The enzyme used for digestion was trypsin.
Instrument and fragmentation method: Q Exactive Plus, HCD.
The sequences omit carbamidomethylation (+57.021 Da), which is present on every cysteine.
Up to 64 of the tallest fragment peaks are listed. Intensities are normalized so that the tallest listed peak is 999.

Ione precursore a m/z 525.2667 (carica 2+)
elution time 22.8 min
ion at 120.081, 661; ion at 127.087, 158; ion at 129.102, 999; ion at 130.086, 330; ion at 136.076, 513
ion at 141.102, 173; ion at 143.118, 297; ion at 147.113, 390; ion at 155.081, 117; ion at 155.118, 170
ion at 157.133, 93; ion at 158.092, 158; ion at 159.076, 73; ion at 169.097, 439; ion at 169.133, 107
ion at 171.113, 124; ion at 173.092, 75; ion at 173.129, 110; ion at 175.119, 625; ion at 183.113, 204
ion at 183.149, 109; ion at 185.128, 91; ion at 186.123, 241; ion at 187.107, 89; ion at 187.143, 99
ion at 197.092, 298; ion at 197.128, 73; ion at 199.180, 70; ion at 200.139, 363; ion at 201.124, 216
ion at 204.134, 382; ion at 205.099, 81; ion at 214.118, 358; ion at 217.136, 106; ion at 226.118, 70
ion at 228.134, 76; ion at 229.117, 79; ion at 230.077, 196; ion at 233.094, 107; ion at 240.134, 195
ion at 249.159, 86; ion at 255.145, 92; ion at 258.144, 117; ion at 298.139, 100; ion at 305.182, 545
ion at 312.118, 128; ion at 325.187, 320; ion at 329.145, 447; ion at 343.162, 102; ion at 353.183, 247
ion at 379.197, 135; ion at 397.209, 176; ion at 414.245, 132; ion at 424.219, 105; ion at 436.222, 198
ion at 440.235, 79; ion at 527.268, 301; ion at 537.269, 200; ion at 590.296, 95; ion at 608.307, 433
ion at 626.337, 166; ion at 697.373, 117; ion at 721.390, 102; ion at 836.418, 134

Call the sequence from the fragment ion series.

At charge 2+, a precursor m/z of 525.2667 gives a neutral mass of 1048.519 Da.

Start at 19.018 (water plus a proton) and follow the y series from the C-terminus:
y1 147.113: +128.095 = K
y2 204.134: +57.021 = G
y3 305.182: +101.048 = T
y4 436.222: +131.040 = M
y5 537.269: +101.047 = T
y6 608.307: +71.038 = A
y7 721.390: +113.083 = L/I
y8 836.418: +115.028 = D
Subtract the last y ion from the whole peptide (MH+): 213.11 = maybe G + R, or N + V; order not shown

b series (read from the N-terminus; start 1.007, a proton):
b2 214.118: +213.111 = maybe G + R, or N + V; order not shown
b3 329.145: +115.027 = D

The steps fix [213.111 Da]DLATMTGK, where a mass stands for residues that they leave open. Read L as L or I.

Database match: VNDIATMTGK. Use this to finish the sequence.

213.111 Da is VN, whose residues add up to 213.111.
The peptide's calculated mass is 1048.522 Da.

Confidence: high, 99%
Explained peaks: 129.102 y1-H2O; 130.086 y1-NH3; 147.113 y1; 186.123 a2; 187.107 y2-NH3; 197.092 b2-NH3; 204.134 y2; 214.118 b2; 305.182 y3; 312.118 b3-NH3; 329.145 b3; 343.162 internal NDI; 424.219 b4-H2O; 436.222 y4; 537.269 y5; 590.296 y6-H2O; 608.307 y6; 721.390 y7; 836.418 y8